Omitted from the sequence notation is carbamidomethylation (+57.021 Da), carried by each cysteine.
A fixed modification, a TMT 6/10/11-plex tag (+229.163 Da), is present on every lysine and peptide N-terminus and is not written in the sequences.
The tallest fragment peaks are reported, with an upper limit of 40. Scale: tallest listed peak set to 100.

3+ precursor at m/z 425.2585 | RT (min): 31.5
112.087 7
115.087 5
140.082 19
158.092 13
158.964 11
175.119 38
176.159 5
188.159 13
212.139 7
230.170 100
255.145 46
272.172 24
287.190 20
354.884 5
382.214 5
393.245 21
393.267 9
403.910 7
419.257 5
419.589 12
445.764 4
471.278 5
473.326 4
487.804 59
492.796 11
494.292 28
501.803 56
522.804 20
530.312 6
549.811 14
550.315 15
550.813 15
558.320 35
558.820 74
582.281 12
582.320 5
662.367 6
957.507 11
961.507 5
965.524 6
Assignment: GPSSSKPR
Posterior probability: 0.98
Next best: none
PTMs: only the fixed ones | Elemental formula: C49[13C]8H98N14[15N]2O16 | Calculated mass: 1272.7556 Da | Mass error: -1.5 ppm | Explained intensity: 50% | Species: Mus musculus | Precursor neutral mass: 1272.754 Da | Order not fixed by the main ion series: S4-K6
Fragment annotation:
112.087 7 immonium R-17
115.087 5 unknown
140.082 19 unknown
158.092 13 y1-17
158.964 11 unknown
175.119 38 y1
176.159 5 unknown
188.159 13 unknown
212.139 7 unknown
230.170 100 intact tag
255.145 46 y2-17
272.172 24 y2
287.190 20 b1
354.884 5 unknown
382.214 5 unknown
393.245 21 y5-18^2
393.267 9 unknown
403.910 7 unknown
419.257 5 prec-18^3
419.589 12 unknown
445.764 4 y6^2
471.278 5 b3
473.326 4 unknown
487.804 59 unknown
492.796 11 b6-18^2
494.292 28 y7^2
501.803 56 b6^2
522.804 20 unknown
530.312 6 unknown
549.811 14 unknown
550.315 15 unknown
550.813 15 unknown
558.320 35 unknown
558.820 74 unknown
582.281 12 unknown
582.320 5 unknown
662.367 6 unknown
957.507 11 unknown
961.507 5 unknown
965.524 6 unknown

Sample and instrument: The sample derives from Mus musculus. Streptavidin pull-down of p110δ-AviTag or control from lysates; in-gel trypsin digestion; TMT10plex labelling; high-pH reversed-phase fractionation; nLC-MS/MS on Q Exactive Plus with HCD. Sample details: material: CD4+ T cell blasts; extract: streptavidin affinity purification; mixed: p110δ-AviTag vs control pull-down, unstimulated vs TCR-stimulated. Enzyme used for proteolysis: trypsin. The measurements used Q Exactive Plus as the mass spectrometer and HCD for fragmentation.